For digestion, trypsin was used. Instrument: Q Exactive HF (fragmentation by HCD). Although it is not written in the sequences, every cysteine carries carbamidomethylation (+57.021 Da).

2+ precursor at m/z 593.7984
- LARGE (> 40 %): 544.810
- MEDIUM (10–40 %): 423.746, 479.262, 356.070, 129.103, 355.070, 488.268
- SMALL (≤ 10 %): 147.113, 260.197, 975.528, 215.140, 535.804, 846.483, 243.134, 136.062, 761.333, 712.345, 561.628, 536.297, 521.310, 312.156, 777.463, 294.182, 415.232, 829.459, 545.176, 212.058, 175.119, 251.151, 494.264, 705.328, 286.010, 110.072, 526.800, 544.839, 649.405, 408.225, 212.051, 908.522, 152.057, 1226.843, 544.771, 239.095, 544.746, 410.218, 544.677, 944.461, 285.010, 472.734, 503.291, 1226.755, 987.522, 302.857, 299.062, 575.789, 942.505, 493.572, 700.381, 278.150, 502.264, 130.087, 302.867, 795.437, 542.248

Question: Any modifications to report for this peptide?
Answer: Yes, it is modified: phosphorylation on S3.

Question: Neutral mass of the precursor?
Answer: Neutral mass = 2 × (m/z − 1.00728) = 1185.582 Da.

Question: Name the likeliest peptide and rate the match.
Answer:
1. IES[Phospho]QKLNFK	almost certain, 99%

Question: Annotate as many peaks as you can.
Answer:
y1	147.113
y2	294.182
y3	408.225
y4	521.310
y5	649.405
y6	777.463
y7	944.461
y7++	472.734
b2	243.134
y1-H2O	129.103
y1-NH3	130.087
y7-H3PO4	846.483
y7-H3PO4++	423.746
y8-H3PO4	975.528
y8-H3PO4++	488.268
b3-H3PO4	312.156
b7-H3PO4	795.437
b8-H3PO4	942.505
a2	215.140
prec-H3PO4++	544.810

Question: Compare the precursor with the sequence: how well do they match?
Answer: With a calculated m/z of 593.7970, the error comes to +2.3 ppm.

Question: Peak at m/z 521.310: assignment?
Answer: m/z 521.310 is assigned as y4, that is, the last 4 residues (LNFK), charge 1+.